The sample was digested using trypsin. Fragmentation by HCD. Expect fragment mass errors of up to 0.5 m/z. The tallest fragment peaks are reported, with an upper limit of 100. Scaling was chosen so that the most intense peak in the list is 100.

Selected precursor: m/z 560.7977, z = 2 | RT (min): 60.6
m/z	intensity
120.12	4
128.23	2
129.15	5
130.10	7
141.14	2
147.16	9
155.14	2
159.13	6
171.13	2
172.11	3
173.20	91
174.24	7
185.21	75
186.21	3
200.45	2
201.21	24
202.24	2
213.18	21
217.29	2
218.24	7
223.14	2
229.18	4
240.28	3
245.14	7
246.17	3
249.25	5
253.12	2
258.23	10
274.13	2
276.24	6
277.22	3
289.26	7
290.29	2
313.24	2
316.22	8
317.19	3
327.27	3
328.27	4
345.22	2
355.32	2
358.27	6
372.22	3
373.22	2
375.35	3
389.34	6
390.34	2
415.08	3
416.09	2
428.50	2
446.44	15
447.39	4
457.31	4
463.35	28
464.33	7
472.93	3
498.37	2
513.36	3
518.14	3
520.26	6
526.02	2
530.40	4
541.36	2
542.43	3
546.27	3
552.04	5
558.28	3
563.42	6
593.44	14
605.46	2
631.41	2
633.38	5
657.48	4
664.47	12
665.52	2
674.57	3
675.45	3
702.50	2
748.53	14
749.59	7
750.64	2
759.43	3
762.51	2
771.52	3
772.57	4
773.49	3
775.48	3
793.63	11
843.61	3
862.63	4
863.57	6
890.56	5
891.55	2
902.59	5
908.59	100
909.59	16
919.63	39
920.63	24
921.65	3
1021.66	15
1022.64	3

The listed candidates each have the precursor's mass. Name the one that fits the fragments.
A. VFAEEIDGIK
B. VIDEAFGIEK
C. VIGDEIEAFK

The peptide is VIDEAFGIEK (B). Tally of matched b and y ions: 5 for A, 13 for B and 4 for C.

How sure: 0.99
Explained peaks: [(120.12, "imm(F)"), (147.16, "y1"), (185.21, "a2"), (213.18, "b2"), (258.23, "y2-H2O"), (276.24, "y2"), (328.27, "b3"), (389.34, "y3"), (446.44, "y4"), (447.39, "y4 M+1"), (457.31, "b4"), (593.44, "y5"), (657.48, "b6-H2O"), (664.47, "y6"), (665.52, "y6 M+1"), (675.45, "b6"), (775.48, "y7-H2O"), (793.63, "y7"), (890.56, "y8-H2O"), (908.59, "y8"), (909.59, "y8 M+1"), (1021.66, "y9"), (1022.64, "y9 M+1")]